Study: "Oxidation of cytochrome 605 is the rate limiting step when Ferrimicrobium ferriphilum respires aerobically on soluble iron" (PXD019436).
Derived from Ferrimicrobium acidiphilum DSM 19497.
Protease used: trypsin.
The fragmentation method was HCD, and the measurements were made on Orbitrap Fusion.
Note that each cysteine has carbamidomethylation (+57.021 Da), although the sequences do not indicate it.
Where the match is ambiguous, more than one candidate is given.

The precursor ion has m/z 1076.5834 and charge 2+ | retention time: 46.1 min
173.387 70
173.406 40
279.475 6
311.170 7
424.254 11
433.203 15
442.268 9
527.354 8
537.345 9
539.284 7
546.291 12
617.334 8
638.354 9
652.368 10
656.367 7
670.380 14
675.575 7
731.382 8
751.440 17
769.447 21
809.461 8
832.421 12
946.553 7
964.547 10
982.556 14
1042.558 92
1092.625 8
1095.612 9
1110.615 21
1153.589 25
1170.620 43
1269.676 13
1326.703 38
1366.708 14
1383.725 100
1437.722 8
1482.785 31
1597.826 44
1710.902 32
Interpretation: GLGTILDVGGVQPLTNALNDGK
Estimated probability: 99%
Modified residues: none
Molecular formula: C93H158N26O32
Calculated monoisotopic mass: 2151.1535 Da
Intensity explained: 78%
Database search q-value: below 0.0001
Organism: Ferrimicrobium acidiphilum
Precursor neutral mass: 2151.152 Da
Order taken from the database: G1-I5, P13-L14, N19-K22
What each peak is: y4 = 433.203, y5 = 546.291, y6 = 617.334, y7 = 731.382, y8 = 832.421, y10 = 1042.558, y11 = 1170.620, y12 = 1269.676, y13 = 1326.703, y14 = 1383.725, y15 = 1482.785, y16 = 1597.826, y17 = 1710.902, b5 = 442.268, b7 = 670.380, b8 = 769.447, b11 = 982.556, b12 = 1110.615, y11-NH3 = 1153.589, y14-NH3 = 1366.708, b4-H2O = 311.170, b5-H2O = 424.254, b6-H2O = 537.345, b7-H2O = 652.368, b8-H2O = 751.440, b11-H2O = 964.547, b12-H2O = 1092.625